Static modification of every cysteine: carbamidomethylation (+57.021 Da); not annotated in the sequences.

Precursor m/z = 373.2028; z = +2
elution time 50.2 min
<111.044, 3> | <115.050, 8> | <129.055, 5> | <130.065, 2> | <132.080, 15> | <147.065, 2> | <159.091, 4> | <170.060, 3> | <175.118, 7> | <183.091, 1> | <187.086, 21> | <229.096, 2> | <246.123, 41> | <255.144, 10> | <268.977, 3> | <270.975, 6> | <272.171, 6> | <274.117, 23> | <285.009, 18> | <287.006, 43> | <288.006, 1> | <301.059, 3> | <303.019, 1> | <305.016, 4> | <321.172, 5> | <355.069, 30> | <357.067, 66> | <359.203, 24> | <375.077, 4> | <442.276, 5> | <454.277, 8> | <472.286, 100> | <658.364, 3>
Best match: SWLSPR
How sure: 99%
Modifications: none | Calculated monoisotopic mass: 744.3919 Da | Intensity explained: 49% | Backbone bonds with an ion: 5 of 5 | Taxon: Homo sapiens | Precursor neutral mass: 744.391 Da
Assignments: 159.09 immonium W, 175.12 y1, 246.12 a2, 255.14 y2-17, 272.17 y2, 274.12 b2, 321.17 y5-17^2, 359.20 y3, 454.28 y4-18, 472.29 y4, 658.36 y5

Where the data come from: Species sampled: Homo sapiens. Proteolytic enzyme: trypsin. How were the ions fragmented? By HCD.